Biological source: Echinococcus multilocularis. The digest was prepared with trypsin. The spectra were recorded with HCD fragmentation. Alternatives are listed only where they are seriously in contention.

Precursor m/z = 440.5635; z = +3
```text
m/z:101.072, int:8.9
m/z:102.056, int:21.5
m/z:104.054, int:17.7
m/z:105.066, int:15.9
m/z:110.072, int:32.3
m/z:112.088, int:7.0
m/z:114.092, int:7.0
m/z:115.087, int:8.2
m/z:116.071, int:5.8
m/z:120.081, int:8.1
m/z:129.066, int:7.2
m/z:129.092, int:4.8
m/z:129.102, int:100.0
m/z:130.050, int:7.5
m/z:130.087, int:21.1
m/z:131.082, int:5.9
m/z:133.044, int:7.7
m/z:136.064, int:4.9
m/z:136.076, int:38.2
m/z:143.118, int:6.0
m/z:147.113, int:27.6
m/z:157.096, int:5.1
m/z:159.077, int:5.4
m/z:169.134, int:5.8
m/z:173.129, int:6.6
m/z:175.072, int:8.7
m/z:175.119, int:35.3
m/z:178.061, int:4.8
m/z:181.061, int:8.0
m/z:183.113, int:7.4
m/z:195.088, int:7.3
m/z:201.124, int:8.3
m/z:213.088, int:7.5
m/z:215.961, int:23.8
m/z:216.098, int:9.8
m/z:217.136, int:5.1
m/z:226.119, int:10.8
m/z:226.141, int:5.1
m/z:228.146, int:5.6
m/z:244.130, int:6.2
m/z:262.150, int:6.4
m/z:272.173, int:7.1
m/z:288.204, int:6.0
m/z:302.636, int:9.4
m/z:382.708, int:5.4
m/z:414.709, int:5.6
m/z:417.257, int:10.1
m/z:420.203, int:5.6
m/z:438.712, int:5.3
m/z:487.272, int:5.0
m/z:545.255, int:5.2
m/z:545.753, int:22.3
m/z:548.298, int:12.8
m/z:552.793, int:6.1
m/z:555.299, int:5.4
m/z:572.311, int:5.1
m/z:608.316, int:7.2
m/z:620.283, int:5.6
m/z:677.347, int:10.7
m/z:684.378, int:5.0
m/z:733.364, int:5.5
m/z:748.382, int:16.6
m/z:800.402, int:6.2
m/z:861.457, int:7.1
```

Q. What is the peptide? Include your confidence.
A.
1. SQDKLAEMNRK	99%

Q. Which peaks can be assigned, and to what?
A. 129.102 y1-H2O, 147.113 y1, 102.056 immonium E, 130.087 y1-NH3, 104.054 immonium M, 748.382 y6, 548.298 y4, 677.347 y5, 417.257 y3, 216.098 b2, 101.072 immonium Q, 608.316 y10-NH3++, 861.457 y7, 112.088 immonium R-NH3, 552.793 y9++, 572.311 b5

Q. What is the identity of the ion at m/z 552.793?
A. For m/z 552.793, the assignment is y9++: the last 9 residues (DKLAEMNRK), charge 2+.

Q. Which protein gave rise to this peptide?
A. Antigen II/3 (elp, Q05768), residues 387 to 397; the same sequence is also encoded elsewhere (other genes: 3).